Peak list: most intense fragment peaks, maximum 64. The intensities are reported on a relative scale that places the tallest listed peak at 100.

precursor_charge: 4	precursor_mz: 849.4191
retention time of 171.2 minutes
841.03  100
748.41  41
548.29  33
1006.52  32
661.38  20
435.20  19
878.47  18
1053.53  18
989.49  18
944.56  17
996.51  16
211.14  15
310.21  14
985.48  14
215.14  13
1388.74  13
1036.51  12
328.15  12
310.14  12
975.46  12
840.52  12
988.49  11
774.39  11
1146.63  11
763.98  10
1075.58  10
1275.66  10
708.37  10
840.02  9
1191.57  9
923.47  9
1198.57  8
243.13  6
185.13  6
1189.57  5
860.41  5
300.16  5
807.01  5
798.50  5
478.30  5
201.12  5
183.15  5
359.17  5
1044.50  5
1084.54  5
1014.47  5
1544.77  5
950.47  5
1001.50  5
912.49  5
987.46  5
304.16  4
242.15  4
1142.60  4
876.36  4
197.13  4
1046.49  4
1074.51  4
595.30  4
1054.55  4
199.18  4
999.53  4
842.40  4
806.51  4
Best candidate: LAEQC[+57.0215]GGLQGFLIFRSFGGGTGSGFTSLLMER via the M+1 peak
Assignment confidence: 50%
Next best: LAEQ[+0.9840]C[+57.0215]GGLQGFLIFRSFGGGTGSGFTSLLMER (20%); LAEQC[+57.0215]GGLQ[+0.9840]GFLIFRSFGGGTGSGFTSLLMER (15%)
Source protein: Tubulin alpha chain-like 3 (TUBAL3, A6NHL2) | Protein positions: 132-163 | Organism: Homo sapiens | Measured neutral mass: 3393.647 Da (M+1 peak)
What each peak is for the first candidate: 304.16 y2+, 435.20 y3+, 548.29 y4+, 661.38 y5+, 748.41 y6+, 996.51 y8+, 1053.53 y9+, 185.13 b2+, 1014.47 b10+, 1036.51 y9-NH3+

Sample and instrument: The material is from Homo sapiens. Sample conditions: run type: fraction series; material: cell lysate tryptic digest; method: 2D SCX-RP UHPLC-MS/MS, long gradients; fraction: SCX 100 mM salt step. Protease used: trypsin. Frag. method: HCD.